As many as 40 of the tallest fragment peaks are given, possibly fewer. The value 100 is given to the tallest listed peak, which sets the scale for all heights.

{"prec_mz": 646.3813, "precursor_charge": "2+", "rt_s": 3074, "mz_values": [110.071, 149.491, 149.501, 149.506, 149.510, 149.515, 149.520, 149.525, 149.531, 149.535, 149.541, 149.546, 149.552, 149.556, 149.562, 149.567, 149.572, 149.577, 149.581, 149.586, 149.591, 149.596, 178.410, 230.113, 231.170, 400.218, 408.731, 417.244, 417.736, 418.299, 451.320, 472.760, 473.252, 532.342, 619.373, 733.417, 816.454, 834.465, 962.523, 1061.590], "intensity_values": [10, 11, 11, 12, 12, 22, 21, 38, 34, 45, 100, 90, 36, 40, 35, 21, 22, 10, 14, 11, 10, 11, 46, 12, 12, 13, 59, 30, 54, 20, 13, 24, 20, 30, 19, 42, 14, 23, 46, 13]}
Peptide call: [+304.2071]-LNSNTQVVL (prob. 99%)
Molecular formula: C50[13C]7H99N13[15N]2O18
Precursor error: +1.0 ppm
Organism: Homo sapiens
Peptide ends: one end was not made by the enzyme
Marked peaks:
* 231.170 = y2
* 418.299 = b1
* 532.342 = b2
* 619.373 = b3
* 733.417 = b4
* 816.454 = b5-H2O
* 834.465 = b5
* 962.523 = b6
* 1061.590 = b7

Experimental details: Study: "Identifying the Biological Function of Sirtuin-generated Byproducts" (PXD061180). Source species: Homo sapiens. The study asks whether O-acetyl-ADP-ribose, a byproduct of sirtuin deacetylation, and related metabolites bind proteins. HCT116 cell lysates were treated with water or each metabolite, heated over a temperature gradient, and the soluble proteome was quantified in one TMTpro multiplex using a proteome integral solubility (PISA) assay. The runs are basic reversed-phase fractions of that single multiplex. Sample conditions: strain: HCT116; material: cell lysate; extract: soluble fraction after 48-58 °C heat gradient; multiplexed treatments: water control, O-acetyl-ADP-ribose, ADP-ribose, nicotinamide, NAD, AMP (1 mM each). The protease here was trypsin. Acquisition details: instrument Orbitrap Fusion Lumos, fragmentation HCD.